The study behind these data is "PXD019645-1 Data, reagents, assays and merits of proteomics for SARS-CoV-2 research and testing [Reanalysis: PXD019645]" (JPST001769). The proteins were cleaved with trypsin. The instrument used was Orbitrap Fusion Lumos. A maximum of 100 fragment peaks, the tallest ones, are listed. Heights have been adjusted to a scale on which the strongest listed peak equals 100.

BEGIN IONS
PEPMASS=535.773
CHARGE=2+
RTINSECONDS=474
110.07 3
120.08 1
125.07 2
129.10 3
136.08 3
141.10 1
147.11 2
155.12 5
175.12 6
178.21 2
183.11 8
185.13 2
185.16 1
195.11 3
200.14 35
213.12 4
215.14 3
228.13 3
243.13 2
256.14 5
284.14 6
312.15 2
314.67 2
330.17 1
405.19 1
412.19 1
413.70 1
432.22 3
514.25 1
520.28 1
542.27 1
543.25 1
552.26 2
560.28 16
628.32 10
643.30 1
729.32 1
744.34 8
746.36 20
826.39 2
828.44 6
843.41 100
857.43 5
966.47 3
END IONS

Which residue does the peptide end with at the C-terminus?
That is arginine (R).

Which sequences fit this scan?
NLPWQQER
Probability correct: 99%
Close rivals: none in contention

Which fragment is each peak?
y1 (175.12), a2 (200.14), b2 (228.13), internal PW-CO (256.14), internal PW (284.14), internal PWQ (412.19), y6-NH3^2 (413.70), y3 (432.22), y4-H2O (542.27), y4-NH3 (543.25), y4 (560.28), y5-NH3 (729.32), y5 (746.36), y6-NH3 (826.39), y6 (843.41)

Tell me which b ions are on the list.
b2.